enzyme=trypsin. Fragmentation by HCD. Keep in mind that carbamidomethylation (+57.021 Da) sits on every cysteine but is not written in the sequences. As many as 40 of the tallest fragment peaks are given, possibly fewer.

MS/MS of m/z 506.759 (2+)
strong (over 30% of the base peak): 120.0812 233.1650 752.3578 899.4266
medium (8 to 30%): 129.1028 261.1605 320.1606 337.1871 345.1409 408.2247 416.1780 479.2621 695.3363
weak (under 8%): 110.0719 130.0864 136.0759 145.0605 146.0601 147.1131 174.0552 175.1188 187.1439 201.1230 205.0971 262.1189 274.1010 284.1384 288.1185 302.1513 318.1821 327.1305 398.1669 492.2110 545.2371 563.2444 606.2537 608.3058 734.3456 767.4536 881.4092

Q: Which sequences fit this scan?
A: IFGSEAAW[Trp->Kynurenin]K
Estimated confidence: 90%
Not ruled out: none found

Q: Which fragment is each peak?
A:
120.0812: F immonium
129.1028: y1-18
130.0864: y1-17
145.0605: internal GS
147.1131: y1
205.0971: internal FG
233.1650: a2
261.1605: b2
262.1189: internal AW[Trp->Kynurenin]
288.1185: internal SEA
318.1821: b3
320.1606: y2-17
337.1871: y2
345.1409: internal GSEA
408.2247: y3
479.2621: y4
608.3058: y5
695.3363: y6
734.3456: y7-18
752.3578: y7
881.4092: y8-18
899.4266: y8

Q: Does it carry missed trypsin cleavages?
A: No.

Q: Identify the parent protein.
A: Very long-chain specific acyl-CoA dehydrogenase, mitochondrial (ACADVL, P49748), residues 420 to 428.

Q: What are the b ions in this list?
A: b2 and b3.

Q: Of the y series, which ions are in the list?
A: y1, y2, y3, y4, y5, y6, y7 and y8.